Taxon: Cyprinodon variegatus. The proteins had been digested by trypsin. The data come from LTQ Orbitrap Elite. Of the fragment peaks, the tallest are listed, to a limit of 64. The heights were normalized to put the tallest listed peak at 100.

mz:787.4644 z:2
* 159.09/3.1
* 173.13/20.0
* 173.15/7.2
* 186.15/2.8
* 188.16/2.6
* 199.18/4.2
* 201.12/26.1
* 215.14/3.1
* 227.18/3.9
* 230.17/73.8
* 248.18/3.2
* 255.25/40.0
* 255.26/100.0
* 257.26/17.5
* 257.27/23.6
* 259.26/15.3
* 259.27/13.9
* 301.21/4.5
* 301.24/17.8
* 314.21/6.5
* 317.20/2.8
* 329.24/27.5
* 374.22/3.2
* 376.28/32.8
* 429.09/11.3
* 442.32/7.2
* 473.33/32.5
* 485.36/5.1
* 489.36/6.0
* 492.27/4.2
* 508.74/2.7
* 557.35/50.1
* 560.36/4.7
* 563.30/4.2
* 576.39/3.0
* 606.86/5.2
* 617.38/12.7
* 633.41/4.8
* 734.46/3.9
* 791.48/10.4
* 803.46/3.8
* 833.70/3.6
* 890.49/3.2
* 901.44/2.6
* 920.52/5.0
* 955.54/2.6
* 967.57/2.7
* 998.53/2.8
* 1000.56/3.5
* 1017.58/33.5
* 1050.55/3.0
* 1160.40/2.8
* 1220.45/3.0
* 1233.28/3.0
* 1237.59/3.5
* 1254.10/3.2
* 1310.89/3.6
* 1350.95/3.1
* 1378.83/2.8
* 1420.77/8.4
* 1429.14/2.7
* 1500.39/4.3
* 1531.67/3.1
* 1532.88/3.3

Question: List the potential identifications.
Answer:
- (+229.16)-VLDPEGTGSIK(+229.16) (99%)

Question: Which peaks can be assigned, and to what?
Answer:
230.17 → tag ion
301.24 → a1
329.24 → b1
376.28 → y1
442.32 → b2
489.36 → y2
557.35 → b3
576.39 → y3
633.41 → y4
734.46 → y5
791.48 → y6
920.52 → y7
998.53 → b8
1000.56 → y8-NH3
1017.58 → y8

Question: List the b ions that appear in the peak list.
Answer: b1, b2, b3 and b8.

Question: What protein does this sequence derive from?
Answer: Myosin light chain 11 (A0A3Q2FSX3), residues 108 to 118.